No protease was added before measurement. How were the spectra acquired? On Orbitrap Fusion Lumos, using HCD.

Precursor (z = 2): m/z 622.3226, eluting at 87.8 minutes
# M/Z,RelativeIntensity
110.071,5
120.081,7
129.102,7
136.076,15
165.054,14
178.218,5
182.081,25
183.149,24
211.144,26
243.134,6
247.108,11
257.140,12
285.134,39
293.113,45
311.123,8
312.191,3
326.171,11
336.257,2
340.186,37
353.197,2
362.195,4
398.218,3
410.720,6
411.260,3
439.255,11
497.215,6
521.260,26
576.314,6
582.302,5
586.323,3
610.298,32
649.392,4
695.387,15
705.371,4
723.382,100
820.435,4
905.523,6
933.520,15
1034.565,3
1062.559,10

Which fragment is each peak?
ion	m/z
y(1)	182.081
y(2)	311.123
y(4)	521.260
b(2)	285.134
b(4)	497.215
b(5)	610.298
b(6)	723.382
b(6)++	362.195
b(7)	820.435
b(7)++	410.720
b(8)	933.520
b(9)	1062.559
y(2)-H2O	293.113
b(6)-H2O	705.371
a(2)	257.140
a(5)	582.302
a(6)	695.387
a(8)	905.523
a(9)	1034.565
int. LP-CO	183.149
int. LP	211.144
int. LE	243.134
int. PDI	326.171
int. PLE	340.186
int. PDIL	439.255
int. PDILPL	649.392
imm(H)	110.071
imm(F)	120.081
imm(Y)	136.076

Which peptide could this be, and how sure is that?
HFPDILPLEY
Assignment confidence: firm

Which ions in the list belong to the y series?
y1, y2 and y4.

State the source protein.
Alpha-tocopherol transfer protein (TTPA, P49638), residues 236 to 245.

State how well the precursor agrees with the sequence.
Calculation gives m/z 622.3215, hence an error of +1.7 ppm.

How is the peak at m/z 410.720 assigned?
m/z: 410.720 | Ion: b(7)++ | Description: the first 7 residues (HFPDILP), charge 2+